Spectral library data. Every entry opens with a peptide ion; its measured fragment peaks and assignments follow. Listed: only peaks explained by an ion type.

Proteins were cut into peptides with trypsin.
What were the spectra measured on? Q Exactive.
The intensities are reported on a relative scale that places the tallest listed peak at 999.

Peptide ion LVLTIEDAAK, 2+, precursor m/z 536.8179
  102.0555,41 <Imm-E>
  129.1026,227 <y1-H2O>
  130.0865,122 <y1-NH3>
  147.1130,152 <y1>
  185.1650,999 <a2>
  187.1440,166 <internal LT-CO>
  197.1282,52 <internal LT-H2O>
  213.1598,346 <b2>
  215.1386,184 <internal LT>
  218.1501,54 <y2>
  243.1335,89 <internal IE>
  258.1089,31 <internal DAA>
  289.1865,144 <y3>
  358.1621,70 <internal IED>
  404.2120,82 <y4>
  515.2458,37 <y5-H2O>
  533.2562,157 <y5>
  646.3381,89 <y6>
  747.3838,275 <y7>
  860.4727,343 <y8>
Match probability: 99%